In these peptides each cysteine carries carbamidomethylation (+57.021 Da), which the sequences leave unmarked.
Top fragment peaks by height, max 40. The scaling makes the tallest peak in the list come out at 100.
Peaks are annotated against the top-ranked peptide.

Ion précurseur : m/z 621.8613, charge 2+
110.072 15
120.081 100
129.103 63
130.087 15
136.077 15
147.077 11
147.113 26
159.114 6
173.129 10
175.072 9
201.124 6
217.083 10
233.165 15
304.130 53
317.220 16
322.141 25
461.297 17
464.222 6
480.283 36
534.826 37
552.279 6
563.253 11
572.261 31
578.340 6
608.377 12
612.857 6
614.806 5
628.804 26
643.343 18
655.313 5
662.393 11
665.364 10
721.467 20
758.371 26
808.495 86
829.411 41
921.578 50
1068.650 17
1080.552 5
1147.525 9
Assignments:
- 120.081: Imm-F
- 808.495: y7
- 129.103: y1-H2O
- 304.130: b3-H2O
- 921.578: y8
- 534.826: y9++
- 480.283: y4
- 147.113: y1
- 322.141: b3
- 721.467: y6
- 1068.650: y9
- 461.297: y8++
- 317.220: y3
- 136.077: Imm-Y
- 130.087: y1-NH3
- 608.377: y5
- 147.077: a2
- 173.129: int LS-CO
- 175.072: b2
- 201.124: int LS
- 612.857: prec-H2O++
- 578.340: y10++
Potential peptides:
1. SSFLSLKYGLK, 0.99
Modified residues: none
Formula: C59H95N13O16
Share of listed intensity explained: 71%
Bond coverage: 9 of 10
Source protein: Probable methyltransferase-like protein 25 (METTL25, Q8N6Q8)
Location: 189-199
Order taken from the database: G9-L10

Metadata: Organism: Homo sapiens. The technique used to fragment the peptides was HCD.